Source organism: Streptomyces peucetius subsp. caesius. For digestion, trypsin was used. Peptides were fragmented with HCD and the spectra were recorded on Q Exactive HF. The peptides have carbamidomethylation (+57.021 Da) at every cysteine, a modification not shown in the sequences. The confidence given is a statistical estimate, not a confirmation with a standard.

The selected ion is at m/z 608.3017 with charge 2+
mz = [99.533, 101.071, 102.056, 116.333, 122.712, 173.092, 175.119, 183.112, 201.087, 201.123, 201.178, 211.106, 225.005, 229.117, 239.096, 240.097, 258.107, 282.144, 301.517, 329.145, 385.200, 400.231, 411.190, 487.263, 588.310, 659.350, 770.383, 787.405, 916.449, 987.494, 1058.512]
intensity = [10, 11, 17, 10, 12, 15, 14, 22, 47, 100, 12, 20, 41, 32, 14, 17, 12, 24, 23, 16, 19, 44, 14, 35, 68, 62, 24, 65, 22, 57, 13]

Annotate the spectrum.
{"y1 +R": 175.12, "y3 +PQ": 400.23, "y4 +S": 487.26, "y5 +T": 588.31, "y6 +A": 659.35, "y7 +Q": 787.41, "y8 +E": 916.45, "y9 +A": 987.49, "b2 +EV": 229.12, "y7-NH3": 770.38, "y7-H2O(2+)": 385.20, "b2-H2O": 211.11, "b3-H2O": 282.14, "b4-H2O": 411.19, "a1": 102.06, "a2": 201.12, "AT internal": 173.09, "AE internal": 201.09, "EQ-H2O internal": 240.10, "EQ internal": 258.11, "AEQ internal": 329.15, "imm Q": 101.07}

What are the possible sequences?
1. EVAEQATSPQR 99%

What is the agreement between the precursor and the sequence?
The expected m/z is 608.3018, making the error -0.2 ppm.